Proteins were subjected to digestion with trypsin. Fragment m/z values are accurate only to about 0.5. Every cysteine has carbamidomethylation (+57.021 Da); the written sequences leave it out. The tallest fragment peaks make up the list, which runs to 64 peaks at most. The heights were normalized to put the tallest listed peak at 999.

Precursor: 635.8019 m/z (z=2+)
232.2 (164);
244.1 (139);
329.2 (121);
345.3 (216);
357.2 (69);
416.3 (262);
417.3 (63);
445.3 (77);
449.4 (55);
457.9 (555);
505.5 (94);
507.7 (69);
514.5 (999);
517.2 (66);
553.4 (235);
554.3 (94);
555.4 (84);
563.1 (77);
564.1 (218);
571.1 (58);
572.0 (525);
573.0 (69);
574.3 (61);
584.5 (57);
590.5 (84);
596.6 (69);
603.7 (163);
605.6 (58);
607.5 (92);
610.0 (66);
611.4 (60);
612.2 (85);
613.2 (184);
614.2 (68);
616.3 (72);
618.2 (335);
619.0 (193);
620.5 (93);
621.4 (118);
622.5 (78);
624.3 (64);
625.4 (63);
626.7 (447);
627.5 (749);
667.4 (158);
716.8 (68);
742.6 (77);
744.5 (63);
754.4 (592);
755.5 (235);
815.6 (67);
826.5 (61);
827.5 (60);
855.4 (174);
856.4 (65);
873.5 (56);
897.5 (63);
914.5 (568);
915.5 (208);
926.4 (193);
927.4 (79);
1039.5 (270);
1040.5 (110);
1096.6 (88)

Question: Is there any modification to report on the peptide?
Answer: Modifications to report: none.

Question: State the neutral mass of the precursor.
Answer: 1269.589 Da, i.e. (m/z − 1.00728) × 2.

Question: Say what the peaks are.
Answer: y2 232.2 | b3 244.1 | a4 329.2 | y3 345.3 | b4 357.2 | y4 416.3 | y4 isotope 417.3 | y8++ 457.9 | y9++ 514.5 | b5 517.2 | y5 553.4 | y5 isotope 554.3 | y10++ 572.0 | y11++ 607.5 | precursor-H2O++ 626.7 | y6 667.4 | y7 754.4 | y7 isotope 755.5 | b8 855.4 | b8 isotope 856.4 | y8-NH3 897.5 | y8 914.5 | y8 isotope 915.5 | b9 926.4 | b9 isotope 927.4 | b10 1039.5 | b10 isotope 1040.5 | b11 1096.6

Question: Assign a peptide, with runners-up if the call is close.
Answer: GADLCSNHALGR (confidence 99%)

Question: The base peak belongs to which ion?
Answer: m/z: 514.5 | Ion: y9++ | Description: the last 9 residues (LCSNHALGR), charge 2+

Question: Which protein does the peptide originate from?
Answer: tRNA-dihydrouridine(47) synthase [NAD(P)(+)] (CHLRE_04g229948v5, A0A2K3DUZ8), residues 79 to 90.

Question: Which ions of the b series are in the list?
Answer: b3, b4, b5, b8, b9, b10 and b11.

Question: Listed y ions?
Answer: y2, y3, y4, y5, y6, y7, y8, y9, y10 and y11.